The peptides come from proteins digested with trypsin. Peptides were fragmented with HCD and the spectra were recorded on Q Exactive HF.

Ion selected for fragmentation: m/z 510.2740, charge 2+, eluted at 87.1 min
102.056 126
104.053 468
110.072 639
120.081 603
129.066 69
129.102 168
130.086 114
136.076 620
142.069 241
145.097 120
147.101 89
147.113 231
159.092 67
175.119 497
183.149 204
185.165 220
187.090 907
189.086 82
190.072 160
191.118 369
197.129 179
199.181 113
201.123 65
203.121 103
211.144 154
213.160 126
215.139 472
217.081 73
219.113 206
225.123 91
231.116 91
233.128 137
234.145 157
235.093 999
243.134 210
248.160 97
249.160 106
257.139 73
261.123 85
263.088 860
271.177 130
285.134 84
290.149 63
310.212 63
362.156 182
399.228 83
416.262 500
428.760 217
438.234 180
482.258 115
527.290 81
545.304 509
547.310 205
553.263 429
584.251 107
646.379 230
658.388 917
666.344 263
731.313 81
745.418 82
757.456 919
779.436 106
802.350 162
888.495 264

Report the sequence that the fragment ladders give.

Precursor (2+) at m/z 510.2740: neutral mass 1018.533 Da.

Reading the y ions from the C-terminus, with water plus a proton (19.018) as the start:
y1 175.119: +156.101 = R
y ion 416.262: +241.143 = maybe L/I + Q; order not shown
y ion 545.304: +129.042 = E
y ion 658.388: +113.084 = L/I
y ion 757.456: +99.068 = V
y ion 888.495: +131.039 = M
Last y -> MH+ (whole peptide): 131.05 = M

b ladder from the N-terminus, baseline proton = 1.007:
b2 263.088: +262.081 = maybe D + F, or D + M(+15.99), or M + M; order not shown
b3 362.156: +99.068 = V

These singly charged ions give only part of the sequence: MMVLE{241.143}R. Leu and Ile weigh the same, so both are written L.

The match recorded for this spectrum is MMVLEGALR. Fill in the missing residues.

GAL accounts for the 241.143 gap (calc. 241.143).
Calculated mass 1018.530 Da; observed 1018.533 Da.

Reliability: 99%
Ions assigned: [(175.12, "y1"), (416.26, "y4"), (545.30, "y5"), (658.39, "y6"), (757.46, "y7"), (888.50, "y8"), (263.09, "b2"), (362.16, "b3"), (271.18, "y2-NH3"), (527.29, "y5-H2O"), (235.09, "a2"), (102.06, "Imm-E"), (104.05, "Imm-M")]